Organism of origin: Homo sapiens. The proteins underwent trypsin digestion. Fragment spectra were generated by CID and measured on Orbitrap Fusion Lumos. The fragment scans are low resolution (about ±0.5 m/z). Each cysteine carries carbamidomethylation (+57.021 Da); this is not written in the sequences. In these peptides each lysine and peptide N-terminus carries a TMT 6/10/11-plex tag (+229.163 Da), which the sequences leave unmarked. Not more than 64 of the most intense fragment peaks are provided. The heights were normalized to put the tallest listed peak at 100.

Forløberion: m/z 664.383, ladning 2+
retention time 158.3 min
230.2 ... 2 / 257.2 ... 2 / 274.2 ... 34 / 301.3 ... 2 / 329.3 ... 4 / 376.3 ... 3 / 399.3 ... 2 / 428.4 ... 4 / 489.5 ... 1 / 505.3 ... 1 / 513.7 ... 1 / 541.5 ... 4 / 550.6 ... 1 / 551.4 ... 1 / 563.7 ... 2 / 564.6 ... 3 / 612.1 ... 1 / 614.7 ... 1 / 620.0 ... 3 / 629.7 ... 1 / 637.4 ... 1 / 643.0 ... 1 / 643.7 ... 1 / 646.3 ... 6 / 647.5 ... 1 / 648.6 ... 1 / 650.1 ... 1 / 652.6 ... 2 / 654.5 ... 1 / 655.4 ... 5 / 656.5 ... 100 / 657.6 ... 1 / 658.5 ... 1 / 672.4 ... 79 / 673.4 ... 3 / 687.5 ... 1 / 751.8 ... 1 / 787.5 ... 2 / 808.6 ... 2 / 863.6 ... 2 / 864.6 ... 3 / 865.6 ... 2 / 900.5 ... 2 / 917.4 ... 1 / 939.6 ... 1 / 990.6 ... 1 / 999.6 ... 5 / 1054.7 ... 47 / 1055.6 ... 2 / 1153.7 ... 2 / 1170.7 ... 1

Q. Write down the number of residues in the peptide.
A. Its length is 9 residues.

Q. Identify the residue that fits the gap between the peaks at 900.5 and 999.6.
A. A difference of 99.1 is observed; it matches valine (V), residue mass 99.1.

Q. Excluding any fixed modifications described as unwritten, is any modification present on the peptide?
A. None to report.

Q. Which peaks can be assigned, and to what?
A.
y2 274.2
y5 672.4
y7 900.5
y8 999.6
b1 329.3
b2 428.4
b3 541.5
b4 656.5
b7 1054.7
b4 13C 657.6
y5 13C 673.4
b7 13C 1055.6

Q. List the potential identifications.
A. VVLDPWDVR (secure, 99%)

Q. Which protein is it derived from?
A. Signal-regulatory protein gamma (SIRPG, Q9P1W8), residues 213 to 221.

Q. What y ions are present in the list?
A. y2, y5, y7 and y8.

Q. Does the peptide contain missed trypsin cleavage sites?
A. No, none.